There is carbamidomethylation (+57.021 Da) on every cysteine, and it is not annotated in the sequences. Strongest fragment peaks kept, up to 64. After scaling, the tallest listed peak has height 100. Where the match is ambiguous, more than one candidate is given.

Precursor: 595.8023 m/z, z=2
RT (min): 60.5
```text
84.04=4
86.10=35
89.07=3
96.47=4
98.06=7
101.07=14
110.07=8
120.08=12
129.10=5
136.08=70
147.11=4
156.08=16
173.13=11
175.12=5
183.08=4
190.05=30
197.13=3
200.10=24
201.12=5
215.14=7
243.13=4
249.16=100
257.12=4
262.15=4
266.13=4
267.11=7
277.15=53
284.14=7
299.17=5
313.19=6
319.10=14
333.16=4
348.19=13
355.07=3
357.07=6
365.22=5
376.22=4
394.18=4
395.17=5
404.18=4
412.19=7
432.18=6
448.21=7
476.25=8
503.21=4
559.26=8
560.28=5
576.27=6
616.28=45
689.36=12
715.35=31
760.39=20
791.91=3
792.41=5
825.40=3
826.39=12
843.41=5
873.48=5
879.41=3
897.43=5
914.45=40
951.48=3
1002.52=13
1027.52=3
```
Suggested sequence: YLAQVGFQQH (prob. 99%)
Mods: none | Precursor mass error: +1.7 ppm | Intensity explained: 71% | Bond coverage: 9 of 9 | Measured neutral mass: 1189.590 Da | Specificity: one end was not made by the enzyme | Stretches of unproven order: none
Annotation: 249.16 -> a2 | 136.08 -> imm. Y | 277.15 -> b2 | 616.28 -> y5 | 914.45 -> y8 | 86.10 -> imm. L/I | 715.35 -> y6 | 200.10 -> int AQ | 156.08 -> y1 | 101.07 -> imm. Q | 348.19 -> b3 | 120.08 -> imm. F | 826.39 -> y7-NH3 | 110.07 -> imm. H | 476.25 -> b4 | 559.26 -> y4 | 284.14 -> y2 | 267.11 -> y2-NH3 | 412.19 -> y3 | 313.19 -> int LAQ | 843.41 -> y7 | 395.17 -> y3-NH3 | 897.43 -> y8-NH3 | 299.17 -> int AQV | 266.13 -> y2-H2O | 84.04 -> imm. Q-NH3 | 257.12 -> int QQ | 394.18 -> y3-H2O | 333.16 -> int GFQ | 1027.52 -> y9

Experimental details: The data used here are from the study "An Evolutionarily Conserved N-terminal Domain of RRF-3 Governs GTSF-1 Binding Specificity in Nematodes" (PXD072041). Species listed for the study: Caenorhabditis briggsae and Pristionchus pacificus. Experimental condition: material: whole animals (gravid adults); genotype: wild type; treatment: IgG control (rabbit IgG); time: adult; extract: immunoprecipitation. Digest: trypsin. Note that the data were acquired on Q Exactive Plus with HCD fragmentation.